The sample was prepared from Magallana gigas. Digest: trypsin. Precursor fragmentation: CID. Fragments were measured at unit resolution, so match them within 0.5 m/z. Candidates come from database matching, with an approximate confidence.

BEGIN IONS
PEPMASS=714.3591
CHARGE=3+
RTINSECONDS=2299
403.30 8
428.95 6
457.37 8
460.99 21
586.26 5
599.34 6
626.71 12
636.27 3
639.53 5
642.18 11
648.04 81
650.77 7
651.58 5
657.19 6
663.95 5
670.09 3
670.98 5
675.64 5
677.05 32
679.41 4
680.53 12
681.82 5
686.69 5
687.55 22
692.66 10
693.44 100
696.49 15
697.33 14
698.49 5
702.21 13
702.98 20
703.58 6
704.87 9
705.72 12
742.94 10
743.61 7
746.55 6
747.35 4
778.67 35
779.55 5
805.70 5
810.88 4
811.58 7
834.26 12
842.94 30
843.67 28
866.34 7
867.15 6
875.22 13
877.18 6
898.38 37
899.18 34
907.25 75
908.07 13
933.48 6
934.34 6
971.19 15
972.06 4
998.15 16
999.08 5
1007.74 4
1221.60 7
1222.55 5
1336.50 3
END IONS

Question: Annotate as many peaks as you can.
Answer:
y6++ 403.30
y7++ +D 460.99
y11++ 663.95
y13++ +AS 742.94
y14++ +A 778.67
y15++ +E 842.94
y16++ +Q 907.25
y17++ +K 971.19
y17+++ 648.04
y18+++ +S 677.05
b4+ 457.37
b5+ +E 586.26
b12+ 1221.60
b13+ +D 1336.50
b16++ +RM[Oxidation]L 877.18
b17++ +I 933.48
b18++ +E 998.15
b12+ 13C 1222.55

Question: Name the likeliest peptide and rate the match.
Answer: LSKQEAASSFGDDRM[Oxidation]LIEK (prob. 99%)

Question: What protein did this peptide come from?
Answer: Propionyl-CoA carboxylase alpha chain, mitochondrial (A0A8W8IXM5), residues 237 to 255; number of other genes with the same peptide: 2.

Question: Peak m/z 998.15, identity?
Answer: The ion at m/z 998.15 is b18++, corresponding to the first 18 residues (LSKQEAASSFGDDRMLIE), charge 2+.